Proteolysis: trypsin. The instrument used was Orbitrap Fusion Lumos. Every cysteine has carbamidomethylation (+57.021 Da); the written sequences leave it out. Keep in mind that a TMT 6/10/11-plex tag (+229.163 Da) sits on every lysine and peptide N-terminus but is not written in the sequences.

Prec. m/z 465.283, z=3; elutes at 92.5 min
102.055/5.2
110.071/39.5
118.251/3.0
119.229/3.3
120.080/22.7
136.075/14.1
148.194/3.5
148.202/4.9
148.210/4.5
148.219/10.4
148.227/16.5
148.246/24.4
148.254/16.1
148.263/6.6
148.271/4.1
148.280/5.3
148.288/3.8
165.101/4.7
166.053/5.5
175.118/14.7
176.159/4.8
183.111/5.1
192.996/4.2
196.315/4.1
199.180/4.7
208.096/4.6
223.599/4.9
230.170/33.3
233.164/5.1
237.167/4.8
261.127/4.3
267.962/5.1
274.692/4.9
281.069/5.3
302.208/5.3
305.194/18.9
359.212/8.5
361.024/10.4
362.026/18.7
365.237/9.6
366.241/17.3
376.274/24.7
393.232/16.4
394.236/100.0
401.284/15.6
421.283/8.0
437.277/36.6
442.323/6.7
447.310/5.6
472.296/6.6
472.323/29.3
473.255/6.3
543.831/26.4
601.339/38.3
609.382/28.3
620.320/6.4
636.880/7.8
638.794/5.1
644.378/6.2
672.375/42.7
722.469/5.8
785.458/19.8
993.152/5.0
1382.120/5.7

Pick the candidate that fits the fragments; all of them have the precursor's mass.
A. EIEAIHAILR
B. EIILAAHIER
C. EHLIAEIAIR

Select A (EIEAIHAILR). In terms of matched b and y ions, the counts are 11 for A, 3 for B and 3 for C.

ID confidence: firm
Fragment assignments: 175.12 [y1], 401.28 [y3], 472.32 [y4], 609.38 [y5], 305.19 [y5++], 722.47 [y6], 359.21 [b1], 472.30 [b2], 601.34 [b3], 672.38 [b4], 785.46 [b5], 644.38 [a4], 102.06 [imm(E)], 110.07 [imm(H)], 230.17 [cleaved tag]